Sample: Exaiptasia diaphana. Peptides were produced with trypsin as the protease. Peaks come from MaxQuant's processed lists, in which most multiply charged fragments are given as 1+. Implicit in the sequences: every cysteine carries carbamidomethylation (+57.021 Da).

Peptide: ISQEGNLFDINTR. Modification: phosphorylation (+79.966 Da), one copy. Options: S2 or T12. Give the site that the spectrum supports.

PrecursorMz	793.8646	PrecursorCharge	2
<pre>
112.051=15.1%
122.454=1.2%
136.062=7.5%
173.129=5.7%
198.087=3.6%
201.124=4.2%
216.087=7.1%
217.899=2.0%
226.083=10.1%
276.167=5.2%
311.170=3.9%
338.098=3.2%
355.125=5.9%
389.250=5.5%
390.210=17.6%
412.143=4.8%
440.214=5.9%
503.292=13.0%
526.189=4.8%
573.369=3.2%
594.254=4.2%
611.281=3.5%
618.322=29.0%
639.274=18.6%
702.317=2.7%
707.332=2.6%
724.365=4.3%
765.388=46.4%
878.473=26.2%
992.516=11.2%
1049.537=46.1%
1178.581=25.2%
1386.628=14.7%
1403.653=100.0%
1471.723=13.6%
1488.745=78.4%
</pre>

It is S2, and not T12, that fits y5 at 618.322, y6 at 765.388 and y9 at 1049.537. The peptide is IS[+79.9663]QEGNLFDINTR, with the modification on S2.

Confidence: almost certain
Fragment matches: y6 765.388, y9 1049.537, y5 618.322, y7 878.473, y10 1178.581, y3 390.210, y4 503.292, y8 992.516, b4-H3PO4 440.214, y2 276.167, b7-H3PO4 724.365, b3-H3PO4 311.170, b6-H3PO4 611.281